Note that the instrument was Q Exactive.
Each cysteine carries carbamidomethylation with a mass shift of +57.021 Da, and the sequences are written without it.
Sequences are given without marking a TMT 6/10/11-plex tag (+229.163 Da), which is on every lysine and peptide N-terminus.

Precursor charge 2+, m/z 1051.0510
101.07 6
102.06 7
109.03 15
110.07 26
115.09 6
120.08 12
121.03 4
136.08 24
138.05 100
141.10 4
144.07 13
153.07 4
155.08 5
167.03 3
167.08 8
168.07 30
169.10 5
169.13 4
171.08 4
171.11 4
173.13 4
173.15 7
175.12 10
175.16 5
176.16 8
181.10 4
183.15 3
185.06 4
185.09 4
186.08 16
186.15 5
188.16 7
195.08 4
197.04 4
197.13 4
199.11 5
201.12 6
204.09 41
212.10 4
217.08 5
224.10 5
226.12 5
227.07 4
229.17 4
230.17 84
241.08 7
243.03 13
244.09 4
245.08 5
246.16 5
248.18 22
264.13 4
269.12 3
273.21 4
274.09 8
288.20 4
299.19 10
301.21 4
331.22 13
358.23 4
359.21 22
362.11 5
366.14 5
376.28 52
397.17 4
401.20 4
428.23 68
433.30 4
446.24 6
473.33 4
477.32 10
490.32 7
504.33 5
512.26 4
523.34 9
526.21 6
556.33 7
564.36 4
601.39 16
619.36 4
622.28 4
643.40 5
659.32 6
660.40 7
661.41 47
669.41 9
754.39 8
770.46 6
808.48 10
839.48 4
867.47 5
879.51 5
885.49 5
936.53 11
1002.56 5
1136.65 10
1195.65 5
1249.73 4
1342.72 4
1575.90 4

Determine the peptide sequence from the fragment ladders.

With m/z 1051.0510 and charge 2+, the precursor has a neutral mass of 2100.087 Da.

Take water plus a proton (19.018) as the start and read the y series from the C-terminus:
y1 376.28: +357.26 = K(+229.16)
y2 477.32: +101.04 = T
y3 564.36: +87.04 = S
y4 661.41: +97.05 = P
y5 808.48: +147.07 = F
y6 879.51: +71.03 = A
y7 936.53: +57.02 = G
y9 1136.65: +200.12 = possibly L/I + S, or T + V (order not shown)
y10 1249.73: +113.08 = L/I
y(n) 1575.90: +326.17 = an open gap
From the final y ion to the whole peptide (MH+): 525.19 = an open gap

b-ion series, N-terminus onward, starting at 1.007 (a proton):
b1 359.21: +358.20 = E with the terminal +229.16
b2 526.21: +167.00 = S(+79.97)

The steps fix ES[+79.9663]{326.17}L{200.12}GAFPSTK, where a mass stands for residues that they leave open. Mass does not tell L from I, so L stands for either.

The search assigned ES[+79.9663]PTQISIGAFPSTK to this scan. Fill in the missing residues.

PTQ accounts for the 326.17 gap (calc. 326.159).
SI accounts for the 200.12 gap (calc. 200.116).
Its calculated mass is 2100.091 Da, and the precursor gives 2100.087.

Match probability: 90%
Other candidates: ESPT[+79.9663]QISIGAFPSTK (confidence 5%)
Fragment annotation for the first candidate: 376.28 y1 | 477.32 y2 | 564.36 y3 | 661.41 y4 | 808.48 y5 | 879.51 y6 | 936.53 y7 | 1136.65 y9 | 1249.73 y10 | 1575.90 y13 | 359.21 b1 | 526.21 b2 | 643.40 y4-H2O | 428.23 b2-H3PO4 | 754.39 b5-H3PO4 | 867.47 b6-H3PO4 | 1195.65 b10-H3PO4 | 1342.72 b11-H3PO4 | 331.22 a1 | 101.07 immonium Q | 102.06 immonium E | 120.08 immonium F | 230.17 whole tag